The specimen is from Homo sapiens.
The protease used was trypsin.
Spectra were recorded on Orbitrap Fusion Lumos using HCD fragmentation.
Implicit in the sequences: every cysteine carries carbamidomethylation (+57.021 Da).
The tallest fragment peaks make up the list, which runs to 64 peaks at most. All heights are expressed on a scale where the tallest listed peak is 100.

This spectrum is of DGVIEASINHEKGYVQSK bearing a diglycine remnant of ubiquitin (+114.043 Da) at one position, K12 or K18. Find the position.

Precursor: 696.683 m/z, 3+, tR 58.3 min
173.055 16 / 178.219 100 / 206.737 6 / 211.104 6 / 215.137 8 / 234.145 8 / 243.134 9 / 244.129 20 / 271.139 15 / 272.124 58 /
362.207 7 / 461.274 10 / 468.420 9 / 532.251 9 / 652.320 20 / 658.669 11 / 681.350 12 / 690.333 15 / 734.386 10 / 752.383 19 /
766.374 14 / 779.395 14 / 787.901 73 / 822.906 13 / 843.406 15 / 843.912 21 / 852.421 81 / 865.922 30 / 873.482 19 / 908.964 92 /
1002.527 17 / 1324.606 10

The modification is assigned to K12: DGVIEASINHEK(gg)GYVQSK. Take y2 at 234.145, y4 at 461.274 and y6 at 681.350: this evidence fits K12 and not K18.

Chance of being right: 99%
What each peak is: 173.055 b2, 215.137 int(IE-CO), 234.145 y2, 243.134 int(IE), 244.129 a3, 272.124 b3, 362.207 y3, 461.274 y4, 652.320 y10++, 681.350 y6, 752.383 y12++, 779.395 y13-NH3++, 787.901 y13++, 843.406 y14-H2O++, 843.912 y14-NH3++, 852.421 y14++, 908.964 y15++